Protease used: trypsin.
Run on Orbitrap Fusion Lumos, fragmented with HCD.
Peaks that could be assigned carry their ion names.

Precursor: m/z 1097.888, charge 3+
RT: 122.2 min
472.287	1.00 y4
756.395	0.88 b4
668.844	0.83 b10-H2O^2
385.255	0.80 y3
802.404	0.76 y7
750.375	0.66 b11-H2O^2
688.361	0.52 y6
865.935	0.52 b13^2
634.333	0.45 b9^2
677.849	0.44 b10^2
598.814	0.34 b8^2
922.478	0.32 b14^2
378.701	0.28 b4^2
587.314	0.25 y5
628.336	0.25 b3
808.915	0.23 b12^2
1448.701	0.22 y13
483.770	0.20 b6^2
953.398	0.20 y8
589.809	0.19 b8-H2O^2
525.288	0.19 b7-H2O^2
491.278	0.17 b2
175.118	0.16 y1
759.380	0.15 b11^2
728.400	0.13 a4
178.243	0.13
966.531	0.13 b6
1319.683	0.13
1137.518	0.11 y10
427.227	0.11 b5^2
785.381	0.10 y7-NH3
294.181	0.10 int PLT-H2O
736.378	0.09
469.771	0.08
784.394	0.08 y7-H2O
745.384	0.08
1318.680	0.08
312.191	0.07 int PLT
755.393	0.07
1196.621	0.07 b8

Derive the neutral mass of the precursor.
Mass (neutral) 3290.642 Da, computed as (m/z − 1.00728) × 3.

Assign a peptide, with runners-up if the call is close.
(+304.21)-ADHQPLTEASYVNLPTIALC(+47.98)NTDSPLR (90%)

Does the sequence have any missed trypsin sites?
Zero missed sites.

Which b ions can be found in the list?
b2, b3, b4, b5, b6, b8, b9, b10, b11, b12, b13 and b14.